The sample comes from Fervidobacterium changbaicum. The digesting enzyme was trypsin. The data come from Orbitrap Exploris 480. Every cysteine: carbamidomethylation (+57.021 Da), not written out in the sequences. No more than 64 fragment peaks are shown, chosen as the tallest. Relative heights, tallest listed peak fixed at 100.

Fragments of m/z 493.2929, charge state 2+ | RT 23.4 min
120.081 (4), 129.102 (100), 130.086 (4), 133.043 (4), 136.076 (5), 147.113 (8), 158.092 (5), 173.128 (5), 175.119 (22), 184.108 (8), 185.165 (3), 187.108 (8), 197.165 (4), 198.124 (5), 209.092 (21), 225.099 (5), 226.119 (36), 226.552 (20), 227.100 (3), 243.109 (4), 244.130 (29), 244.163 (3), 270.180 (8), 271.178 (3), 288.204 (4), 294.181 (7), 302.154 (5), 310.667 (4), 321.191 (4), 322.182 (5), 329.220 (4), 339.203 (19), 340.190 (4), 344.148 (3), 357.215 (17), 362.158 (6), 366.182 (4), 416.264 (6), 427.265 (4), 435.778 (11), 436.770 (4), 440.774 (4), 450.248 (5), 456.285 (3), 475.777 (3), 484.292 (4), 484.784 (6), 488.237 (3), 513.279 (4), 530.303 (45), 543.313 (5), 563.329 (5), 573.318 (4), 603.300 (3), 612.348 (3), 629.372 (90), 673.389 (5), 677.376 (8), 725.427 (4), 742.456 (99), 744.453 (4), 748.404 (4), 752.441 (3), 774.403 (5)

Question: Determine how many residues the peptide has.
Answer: Its length is 8 residues.

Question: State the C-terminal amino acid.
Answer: Arginine (R)

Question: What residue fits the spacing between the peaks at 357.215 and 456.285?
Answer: For a gap of 99.070, the match is valine (V), with residue mass 99.068.

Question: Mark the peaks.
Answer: y6+ = 742.46, y5+ = 629.37, y4+ = 530.30, b2-H2O+ = 226.12, b2+ = 244.13, y1+ = 175.12, b3-H2O+ = 339.20, b3+ = 357.22, y7++ = 435.78, p-NH3++ = 484.78, y3+ = 416.26, y1-NH3+ = 158.09, a3+ = 329.22, p-H2O++ = 484.29, b3-NH3+ = 340.19, y2+ = 288.20, y6-NH3+ = 725.43, y7-NH3++ = 427.27, y4-NH3+ = 513.28, internal NQ = 243.11, b2-NH3+ = 227.10, y5-NH3+ = 612.35, b4+ = 456.29, y2-NH3+ = 271.18

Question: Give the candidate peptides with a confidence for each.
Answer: DKLVNQLR
Estimated probability: 0.99

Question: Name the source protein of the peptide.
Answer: ABC transporter substrate-binding protein (CBS1_02065, A0ABX5QQP1), residues 151 to 158.